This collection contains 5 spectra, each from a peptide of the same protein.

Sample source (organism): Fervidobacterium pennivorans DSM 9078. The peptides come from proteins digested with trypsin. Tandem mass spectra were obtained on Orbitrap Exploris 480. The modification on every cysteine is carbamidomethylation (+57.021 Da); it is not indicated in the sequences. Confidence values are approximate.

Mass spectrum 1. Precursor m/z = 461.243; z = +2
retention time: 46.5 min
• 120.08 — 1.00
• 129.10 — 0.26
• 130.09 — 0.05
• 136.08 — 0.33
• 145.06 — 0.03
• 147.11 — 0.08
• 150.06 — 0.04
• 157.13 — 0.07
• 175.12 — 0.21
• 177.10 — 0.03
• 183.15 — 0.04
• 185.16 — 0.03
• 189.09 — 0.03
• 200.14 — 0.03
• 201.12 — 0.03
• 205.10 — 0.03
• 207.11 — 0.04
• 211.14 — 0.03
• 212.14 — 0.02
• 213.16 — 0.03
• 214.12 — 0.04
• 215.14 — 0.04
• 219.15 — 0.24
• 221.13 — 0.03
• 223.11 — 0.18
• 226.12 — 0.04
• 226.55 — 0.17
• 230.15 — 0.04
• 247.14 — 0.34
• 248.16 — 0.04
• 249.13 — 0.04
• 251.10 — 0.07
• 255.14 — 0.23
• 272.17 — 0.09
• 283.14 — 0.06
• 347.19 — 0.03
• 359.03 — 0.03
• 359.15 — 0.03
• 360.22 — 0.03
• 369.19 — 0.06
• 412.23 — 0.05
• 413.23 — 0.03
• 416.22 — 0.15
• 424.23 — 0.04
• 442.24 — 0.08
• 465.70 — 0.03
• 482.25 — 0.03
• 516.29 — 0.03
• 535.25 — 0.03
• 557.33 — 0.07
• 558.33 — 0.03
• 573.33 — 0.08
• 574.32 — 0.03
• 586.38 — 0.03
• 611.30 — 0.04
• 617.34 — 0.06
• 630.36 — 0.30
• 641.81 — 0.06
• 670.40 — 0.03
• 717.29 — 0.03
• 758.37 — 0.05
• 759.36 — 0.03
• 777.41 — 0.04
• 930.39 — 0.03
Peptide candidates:
#1 SGFGLGVER - 95%
Fragment annotation:
ion	m/z
imm. F	120.08
b2	145.06
y1	175.12
y4-H2O	442.24
y5	573.33
y6	630.36
y7	777.41

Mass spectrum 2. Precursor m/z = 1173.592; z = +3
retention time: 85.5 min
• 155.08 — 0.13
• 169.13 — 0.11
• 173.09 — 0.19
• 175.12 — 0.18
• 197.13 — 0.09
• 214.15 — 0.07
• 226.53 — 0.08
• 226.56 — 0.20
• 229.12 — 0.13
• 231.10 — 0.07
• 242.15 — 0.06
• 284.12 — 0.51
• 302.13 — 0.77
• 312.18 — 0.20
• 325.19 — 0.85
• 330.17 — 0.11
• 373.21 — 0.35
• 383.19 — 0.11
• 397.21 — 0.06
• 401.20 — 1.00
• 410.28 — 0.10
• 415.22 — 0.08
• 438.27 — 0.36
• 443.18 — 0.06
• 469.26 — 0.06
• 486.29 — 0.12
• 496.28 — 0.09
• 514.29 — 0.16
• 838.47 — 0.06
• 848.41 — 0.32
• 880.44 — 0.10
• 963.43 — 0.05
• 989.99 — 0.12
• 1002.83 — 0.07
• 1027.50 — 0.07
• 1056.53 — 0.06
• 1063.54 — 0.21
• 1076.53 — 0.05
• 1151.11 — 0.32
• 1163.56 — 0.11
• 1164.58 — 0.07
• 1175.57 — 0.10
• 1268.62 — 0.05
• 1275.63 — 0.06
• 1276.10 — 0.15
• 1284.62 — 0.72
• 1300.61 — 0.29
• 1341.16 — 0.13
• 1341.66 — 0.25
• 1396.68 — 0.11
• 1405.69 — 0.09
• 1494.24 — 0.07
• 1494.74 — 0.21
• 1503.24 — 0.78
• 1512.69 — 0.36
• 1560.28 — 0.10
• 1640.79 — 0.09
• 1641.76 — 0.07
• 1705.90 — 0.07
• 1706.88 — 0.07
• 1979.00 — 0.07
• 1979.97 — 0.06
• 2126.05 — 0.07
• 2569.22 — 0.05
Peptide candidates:
#1 ATEVIPVQIPTEDFPIQKPDHSIDYLMEHR - 99%
Fragment annotation:
ion	m/z
b2-H2O	155.08
int(PV-CO)	169.13
b2	173.09
y1	175.12
int(PV)	197.13
int(QI-CO)	214.15
int(EV)	229.12
int(TE)	231.10
int(QI)	242.15
b3-H2O	284.12
b3	302.13
y2	312.18
int(PVQ)	325.19
int(TEV)	330.17
a4	373.21
b4-H2O	383.19
b4	401.20
int(IPVQ)	438.27
int(PTED)	443.18
a5	486.29
b5-H2O	496.28
b5	514.29
b8	838.47
y6	848.41
y7	963.43
y16²⁺	989.99
y17²⁺	1063.54
y9	1163.56
y21-NH3²⁺	1276.10
y21²⁺	1284.62
y10	1300.61
y22²⁺	1341.16
y22²⁺ iso1	1341.66
y23-NH3²⁺	1396.68
y25-H2O²⁺	1494.24
y25-NH3²⁺	1494.74
y25²⁺	1503.24
y12	1512.69
y13	1640.79
y16	1979.00
y17	2126.05

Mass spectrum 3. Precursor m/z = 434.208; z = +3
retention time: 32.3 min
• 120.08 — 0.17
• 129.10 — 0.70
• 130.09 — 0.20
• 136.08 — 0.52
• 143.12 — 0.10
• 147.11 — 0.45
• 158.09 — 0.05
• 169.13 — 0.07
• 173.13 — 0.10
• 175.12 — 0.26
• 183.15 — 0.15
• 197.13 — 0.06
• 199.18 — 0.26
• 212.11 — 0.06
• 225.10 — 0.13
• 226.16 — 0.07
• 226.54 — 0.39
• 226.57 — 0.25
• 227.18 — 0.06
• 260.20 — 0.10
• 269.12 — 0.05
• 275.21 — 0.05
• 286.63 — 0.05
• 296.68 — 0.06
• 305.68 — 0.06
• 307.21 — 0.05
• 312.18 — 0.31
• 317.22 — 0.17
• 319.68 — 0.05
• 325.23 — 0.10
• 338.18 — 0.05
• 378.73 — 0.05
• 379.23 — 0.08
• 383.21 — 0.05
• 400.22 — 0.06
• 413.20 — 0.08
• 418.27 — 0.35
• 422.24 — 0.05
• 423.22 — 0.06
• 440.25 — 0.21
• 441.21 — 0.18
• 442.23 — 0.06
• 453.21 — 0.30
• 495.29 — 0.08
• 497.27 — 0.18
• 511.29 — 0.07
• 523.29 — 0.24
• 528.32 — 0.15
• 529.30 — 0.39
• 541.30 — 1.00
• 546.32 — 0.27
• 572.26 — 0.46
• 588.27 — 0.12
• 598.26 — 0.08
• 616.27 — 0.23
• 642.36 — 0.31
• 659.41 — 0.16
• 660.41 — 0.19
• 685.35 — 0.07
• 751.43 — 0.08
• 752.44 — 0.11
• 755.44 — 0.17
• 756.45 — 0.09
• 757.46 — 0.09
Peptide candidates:
#1 HSIDYLMEHR - 99%
Fragment annotation:
ion	m/z
imm. Y	136.08
y1-NH3	158.09
y1	175.12
y3-H2O²⁺	212.11
b2	225.10
y4²⁺	286.63
y2	312.18
b3	338.18
b4	453.21
y4	572.26
b5-H2O	598.26
b5	616.27
y5	685.35

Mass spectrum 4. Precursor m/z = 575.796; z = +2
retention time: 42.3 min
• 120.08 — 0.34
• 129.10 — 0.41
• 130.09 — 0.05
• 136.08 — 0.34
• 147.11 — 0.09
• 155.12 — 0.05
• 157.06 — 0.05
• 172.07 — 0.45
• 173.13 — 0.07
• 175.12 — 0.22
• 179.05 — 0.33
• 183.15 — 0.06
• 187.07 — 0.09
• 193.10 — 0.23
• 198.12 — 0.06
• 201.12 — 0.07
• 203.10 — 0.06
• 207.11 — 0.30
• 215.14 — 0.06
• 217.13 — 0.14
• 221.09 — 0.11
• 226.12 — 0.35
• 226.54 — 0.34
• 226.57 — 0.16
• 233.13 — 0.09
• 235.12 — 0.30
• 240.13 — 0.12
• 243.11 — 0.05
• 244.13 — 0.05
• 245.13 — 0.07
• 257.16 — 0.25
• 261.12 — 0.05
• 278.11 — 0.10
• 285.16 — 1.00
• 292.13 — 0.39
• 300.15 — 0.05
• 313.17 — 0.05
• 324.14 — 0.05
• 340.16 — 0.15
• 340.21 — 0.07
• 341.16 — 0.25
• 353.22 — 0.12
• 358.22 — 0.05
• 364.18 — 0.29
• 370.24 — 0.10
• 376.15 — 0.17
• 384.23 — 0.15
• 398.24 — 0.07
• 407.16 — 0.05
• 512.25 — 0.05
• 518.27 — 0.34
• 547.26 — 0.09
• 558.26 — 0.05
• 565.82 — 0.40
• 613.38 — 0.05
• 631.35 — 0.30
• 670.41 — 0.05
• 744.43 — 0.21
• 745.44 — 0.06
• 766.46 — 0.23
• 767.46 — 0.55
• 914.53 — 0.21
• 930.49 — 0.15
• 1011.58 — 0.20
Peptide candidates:
#1 GYGEIIGASQR - 99%
Fragment annotation:
ion	m/z
imm. Y	136.08
y1	175.12
a2	193.10
b2	221.09
b3	278.11
b4	407.16
y5	518.27
y6	631.35
y7	744.43
y9	930.49

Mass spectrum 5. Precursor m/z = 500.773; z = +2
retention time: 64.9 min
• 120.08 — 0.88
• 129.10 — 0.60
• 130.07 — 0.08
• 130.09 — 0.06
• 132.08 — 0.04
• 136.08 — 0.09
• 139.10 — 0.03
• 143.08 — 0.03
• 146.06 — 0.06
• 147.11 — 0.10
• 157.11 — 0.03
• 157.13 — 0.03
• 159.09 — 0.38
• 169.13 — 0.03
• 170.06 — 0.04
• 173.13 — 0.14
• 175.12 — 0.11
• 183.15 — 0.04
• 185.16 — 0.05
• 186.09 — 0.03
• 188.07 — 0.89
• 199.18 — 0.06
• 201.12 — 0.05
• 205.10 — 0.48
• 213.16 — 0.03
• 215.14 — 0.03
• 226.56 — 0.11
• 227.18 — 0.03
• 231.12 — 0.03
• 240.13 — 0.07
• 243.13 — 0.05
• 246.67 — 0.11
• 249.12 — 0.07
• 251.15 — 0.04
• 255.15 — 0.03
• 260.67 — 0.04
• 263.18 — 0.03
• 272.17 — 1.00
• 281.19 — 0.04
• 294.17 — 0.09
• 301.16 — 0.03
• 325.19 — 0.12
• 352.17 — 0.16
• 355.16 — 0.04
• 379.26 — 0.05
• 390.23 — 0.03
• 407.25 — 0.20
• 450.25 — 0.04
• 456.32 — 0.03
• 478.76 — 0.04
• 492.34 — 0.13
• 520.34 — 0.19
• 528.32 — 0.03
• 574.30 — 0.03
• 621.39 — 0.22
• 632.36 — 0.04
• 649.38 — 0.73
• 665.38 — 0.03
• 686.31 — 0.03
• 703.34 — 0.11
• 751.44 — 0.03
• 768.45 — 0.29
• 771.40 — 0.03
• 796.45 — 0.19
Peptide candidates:
#1 RHLIEFW - 95%
Fragment annotation:
ion	m/z
imm. F	120.08
imm. W	159.09
y1	205.10
b4²⁺	260.67
b2	294.17
b5²⁺	325.19
y2	352.17
a3	379.26
b3-NH3	390.23
b3	407.25
a4	492.34
b4	520.34
a5	621.39
b5-NH3	632.36
b5	649.38
a6	768.45
b6	796.45

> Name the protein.
Asparagine--tRNA ligase (asnS, H9UDQ9).

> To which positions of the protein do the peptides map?
ATEVIPVQIPTEDFPIQKPDHSIDYLMEHR (91-120), HSIDYLMEHR (111-120), RHLIEFW (218-224), GYGEIIGASQR (353-363), SGFGLGVER (399-407).

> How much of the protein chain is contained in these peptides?
57/433 residues (13%).